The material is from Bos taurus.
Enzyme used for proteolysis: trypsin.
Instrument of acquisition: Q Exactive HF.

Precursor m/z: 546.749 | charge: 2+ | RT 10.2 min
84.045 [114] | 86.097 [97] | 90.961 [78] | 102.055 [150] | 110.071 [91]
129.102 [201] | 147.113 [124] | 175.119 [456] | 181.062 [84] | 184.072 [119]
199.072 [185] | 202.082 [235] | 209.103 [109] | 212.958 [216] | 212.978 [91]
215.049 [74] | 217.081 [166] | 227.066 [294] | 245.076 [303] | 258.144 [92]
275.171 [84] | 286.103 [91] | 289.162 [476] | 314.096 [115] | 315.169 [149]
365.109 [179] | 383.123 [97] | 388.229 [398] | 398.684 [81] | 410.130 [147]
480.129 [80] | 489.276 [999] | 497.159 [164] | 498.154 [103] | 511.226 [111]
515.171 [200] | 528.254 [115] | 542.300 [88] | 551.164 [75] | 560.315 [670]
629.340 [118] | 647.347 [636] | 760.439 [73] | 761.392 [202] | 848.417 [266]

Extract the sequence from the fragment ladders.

From precursor m/z 546.749 and charge 2+, the neutral mass comes to 1091.483 Da.

y-ion series, C-terminus onward, starting at 19.018 (water plus a proton):
y1 175.119: +156.101 = R
y2 289.162: +114.043 = N
y3 388.229: +99.067 = V
y4 489.276: +101.047 = T
y5 560.315: +71.039 = A
y6 647.347: +87.032 = S
y7 761.392: +114.045 = N
y8 848.417: +87.025 = S
End of the y ladder to MH+: 244.07 = maybe D + E, or M(+15.99) + P; order not shown

Sequence with mass gaps: {244.07}SNSATVNR.

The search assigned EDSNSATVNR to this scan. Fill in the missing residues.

244.07 Da is ED, whose residues add up to 244.070.
Total: 1091.484 Da calculated, 1091.483 Da from the precursor.

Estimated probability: 99%
Peak assignments:
| m/z | ion |
|---|---|
| 175.119 | y1 +R |
| 289.162 | y2 +N |
| 388.229 | y3 +V |
| 489.276 | y4 +T |
| 560.315 | y5 +A |
| 647.347 | y6 +S |
| 761.392 | y7 +N |
| 848.417 | y8 +S |
| 245.076 | b2 +ED |
| 542.300 | y5-H2O |
| 629.340 | y6-H2O |
| 315.169 | y6-H2O++ |
| 227.066 | b2-H2O |
| 314.096 | b3-H2O |
| 515.171 | b5-H2O |
| 102.055 | a1 |
| 217.081 | a2 |
| 184.072 | internal SN-H2O |
| 202.082 | internal SN |
| 84.045 | imm(E-H2O) |